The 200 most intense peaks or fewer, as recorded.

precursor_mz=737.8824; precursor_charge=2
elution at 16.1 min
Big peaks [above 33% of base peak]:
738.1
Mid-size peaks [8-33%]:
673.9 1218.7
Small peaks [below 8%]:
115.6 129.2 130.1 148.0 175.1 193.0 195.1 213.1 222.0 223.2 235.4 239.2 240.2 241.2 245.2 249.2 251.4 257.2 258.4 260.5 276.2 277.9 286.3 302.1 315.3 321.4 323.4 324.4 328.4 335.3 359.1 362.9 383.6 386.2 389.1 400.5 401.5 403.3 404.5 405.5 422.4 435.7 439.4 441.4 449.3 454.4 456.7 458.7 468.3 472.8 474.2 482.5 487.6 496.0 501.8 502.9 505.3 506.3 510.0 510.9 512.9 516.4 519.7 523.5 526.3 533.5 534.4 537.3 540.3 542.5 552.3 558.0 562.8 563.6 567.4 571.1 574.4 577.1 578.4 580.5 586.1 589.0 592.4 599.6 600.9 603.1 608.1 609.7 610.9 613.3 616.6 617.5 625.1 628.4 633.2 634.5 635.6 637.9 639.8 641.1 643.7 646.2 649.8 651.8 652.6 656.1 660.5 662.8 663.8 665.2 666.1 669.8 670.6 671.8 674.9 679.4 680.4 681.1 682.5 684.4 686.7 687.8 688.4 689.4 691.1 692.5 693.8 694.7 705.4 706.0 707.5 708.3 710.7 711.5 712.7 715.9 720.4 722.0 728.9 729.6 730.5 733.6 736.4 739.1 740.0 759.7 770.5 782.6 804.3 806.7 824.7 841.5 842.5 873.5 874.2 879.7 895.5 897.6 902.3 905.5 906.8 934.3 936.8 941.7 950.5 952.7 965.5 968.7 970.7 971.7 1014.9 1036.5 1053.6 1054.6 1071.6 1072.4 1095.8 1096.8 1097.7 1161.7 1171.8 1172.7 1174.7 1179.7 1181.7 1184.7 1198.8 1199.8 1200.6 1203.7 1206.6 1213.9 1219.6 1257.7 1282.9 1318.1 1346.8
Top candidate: KKFTEATETYTR, very high
PTMs: none | Cleavages seen: 10 of 11 | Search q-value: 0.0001 | Residues the ladder does not order: T7-E8
Ions assigned: 175.1 = y1, 276.2 = y2, 439.4 = y3, 540.3 = y4, 770.5 = y6, 841.5 = y7, 970.7 = y8, 1071.6 = y9, 1218.7 = y10, 1346.8 = y11, 673.9 = y11^2+, 257.2 = b2, 404.5 = b3, 634.5 = b5, 705.4 = b6, 1036.5 = b9, 1200.6 = y10-H2O, 240.2 = b2-NH3, 688.4 = b6-NH3, 1181.7 = b10-H2O, 728.9 = p-H2O^2+, 405.5 = b3 13C, 635.6 = b5 13C, 689.4 = b6-NH3 13C, 842.5 = y7 13C, 971.7 = y8 13C, 1072.4 = y9 13C, 1219.6 = y10 13C

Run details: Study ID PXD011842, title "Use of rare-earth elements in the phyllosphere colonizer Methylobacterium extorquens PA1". The sample was prepared from Methylorubrum extorquens PA1. Protein digestion was performed with trypsin. The mass spectrometer used was Orbitrap Fusion, with HCD as the fragmentation method. Low-resolution MS/MS; allow 0.5 m/z on fragment masses.